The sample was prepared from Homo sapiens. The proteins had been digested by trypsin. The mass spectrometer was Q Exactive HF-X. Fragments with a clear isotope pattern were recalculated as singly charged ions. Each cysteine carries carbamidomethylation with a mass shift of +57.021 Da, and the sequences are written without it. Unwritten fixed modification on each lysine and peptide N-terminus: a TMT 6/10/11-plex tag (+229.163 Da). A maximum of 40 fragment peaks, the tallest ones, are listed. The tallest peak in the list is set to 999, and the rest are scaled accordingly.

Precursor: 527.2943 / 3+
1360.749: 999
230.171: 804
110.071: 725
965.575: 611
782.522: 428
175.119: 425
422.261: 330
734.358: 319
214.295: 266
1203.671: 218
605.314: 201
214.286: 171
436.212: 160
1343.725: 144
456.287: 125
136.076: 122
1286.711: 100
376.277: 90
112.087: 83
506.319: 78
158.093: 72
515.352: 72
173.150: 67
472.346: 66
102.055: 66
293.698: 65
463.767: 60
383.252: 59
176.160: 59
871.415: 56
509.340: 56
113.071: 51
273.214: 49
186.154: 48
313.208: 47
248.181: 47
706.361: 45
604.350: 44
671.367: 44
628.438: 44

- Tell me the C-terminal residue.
  Arginine [R].

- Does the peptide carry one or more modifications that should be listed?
  Yes, it carries oxidation on M1.

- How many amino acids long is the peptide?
  It contains 8 residues.

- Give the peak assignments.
  m/z 102.06: immonium E
m/z 110.07: immonium H
m/z 112.09: immonium R-NH3
m/z 136.08: immonium Y
m/z 158.09: y1-NH3
m/z 175.12: y1
m/z 230.17: tag ion
m/z 383.25: y4-NH3(2+)
m/z 456.29: y5(2+)
m/z 515.35: y2-NH3
m/z 605.31: b3-CH4SO
m/z 628.44: y3-NH3
m/z 734.36: b4-CH4SO
m/z 782.52: y4
m/z 871.42: b5-CH4SO
m/z 1203.67: y7

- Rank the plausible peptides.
  M[+15.9949]YEEHLKR
Certainty: 0.98

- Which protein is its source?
  Enhancer of rudimentary homolog (ERH, P84090), residues 35 to 42.

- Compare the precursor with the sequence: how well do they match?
  Theoretical m/z = 527.2937, thus error = +1.1 ppm.

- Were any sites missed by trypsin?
  Number missed: 1, directly after K7.